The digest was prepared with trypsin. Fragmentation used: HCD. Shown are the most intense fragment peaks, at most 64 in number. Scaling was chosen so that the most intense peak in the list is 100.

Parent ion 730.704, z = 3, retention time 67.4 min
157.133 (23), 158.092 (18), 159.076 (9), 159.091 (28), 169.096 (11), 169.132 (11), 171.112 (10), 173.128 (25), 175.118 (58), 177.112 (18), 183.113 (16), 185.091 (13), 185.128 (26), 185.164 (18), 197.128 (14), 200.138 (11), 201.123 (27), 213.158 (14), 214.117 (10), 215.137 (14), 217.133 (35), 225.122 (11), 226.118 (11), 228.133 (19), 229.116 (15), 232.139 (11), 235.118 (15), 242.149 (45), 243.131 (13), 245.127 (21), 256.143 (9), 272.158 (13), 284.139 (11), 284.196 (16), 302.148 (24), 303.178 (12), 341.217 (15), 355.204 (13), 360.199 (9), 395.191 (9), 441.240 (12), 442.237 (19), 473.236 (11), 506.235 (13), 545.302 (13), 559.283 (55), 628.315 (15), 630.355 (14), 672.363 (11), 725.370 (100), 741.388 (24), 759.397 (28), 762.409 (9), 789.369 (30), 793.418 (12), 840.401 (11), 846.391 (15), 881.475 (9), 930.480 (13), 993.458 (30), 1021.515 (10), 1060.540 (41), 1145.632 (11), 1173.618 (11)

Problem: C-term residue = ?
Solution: Arginine [R].

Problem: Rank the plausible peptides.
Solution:
1. RSSIDISPFGLLDPWSPM[Oxidation]R - confident

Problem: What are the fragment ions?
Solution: 158.09 [y1-NH3] | 159.09 [imm. W] | 175.12 [y1] | 214.12 [b4-NH3++] | 284.20 [GLL internal] | 302.15 [PFG internal] | 303.18 [a3] | 395.19 [y6++] | 442.24 [y4-CH4SO] | 506.24 [y4] | 559.28 [b5] | 628.32 [y5-CH4SO] | 672.36 [b6] | 725.37 [y6-CH4SO] | 741.39 [b7-H2O] | 759.40 [b7] | 789.37 [y6] | 840.40 [y7-CH4SO] | 930.48 [y16++] | 1060.54 [b10] | 1145.63 [a11] | 1173.62 [b11]